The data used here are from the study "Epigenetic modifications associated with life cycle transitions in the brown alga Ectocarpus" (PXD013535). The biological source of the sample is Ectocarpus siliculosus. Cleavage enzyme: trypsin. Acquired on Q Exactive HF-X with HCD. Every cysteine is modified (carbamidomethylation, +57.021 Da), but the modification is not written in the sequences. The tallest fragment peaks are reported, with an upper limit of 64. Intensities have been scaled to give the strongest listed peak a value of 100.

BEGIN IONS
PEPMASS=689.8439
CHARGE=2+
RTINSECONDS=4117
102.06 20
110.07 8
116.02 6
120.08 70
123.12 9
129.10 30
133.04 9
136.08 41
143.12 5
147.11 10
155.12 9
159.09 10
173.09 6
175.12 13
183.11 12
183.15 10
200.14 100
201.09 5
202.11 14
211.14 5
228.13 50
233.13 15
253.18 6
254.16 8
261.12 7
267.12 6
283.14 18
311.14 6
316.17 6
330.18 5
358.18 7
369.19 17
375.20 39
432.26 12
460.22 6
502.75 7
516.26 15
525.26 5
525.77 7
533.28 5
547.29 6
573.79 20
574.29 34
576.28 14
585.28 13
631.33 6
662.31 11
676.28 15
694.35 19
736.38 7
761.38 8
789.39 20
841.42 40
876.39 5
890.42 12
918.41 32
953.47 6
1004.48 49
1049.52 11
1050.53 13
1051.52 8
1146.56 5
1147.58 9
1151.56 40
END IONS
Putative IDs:
- NLFYFFDREK: 99%
Mods: none | Monoisotopic mass: 1377.6717 Da | Precursor error: +1.1 ppm | Intensity explained: 56% | Backbone bonds with an ion: 7 of 9 | Protein match: Uncharacterized protein (Esi_0023_0084, D8LIW7) | Location: 42-51 | Taxon: Ectocarpus siliculosus | Measured neutral mass: 1377.673 Da | Residues the ladder does not order: N1-L2, R8-E9
Explained peaks:
| m/z | ion |
|---|---|
| 102.06 | E immonium |
| 120.08 | F immonium |
| 129.10 | y1-H2O |
| 136.08 | Y immonium |
| 147.11 | y1 |
| 200.14 | a2 |
| 228.13 | b2 |
| 283.14 | int FY-CO |
| 311.14 | int FY |
| 358.18 | b3-NH3 |
| 375.20 | b3 |
| 432.26 | y3 |
| 502.75 | y7²⁺ |
| 547.29 | y4 |
| 576.28 | y8²⁺ |
| 694.35 | y5 |
| 841.42 | y6 |
| 1004.48 | y7 |
| 1151.56 | y8 |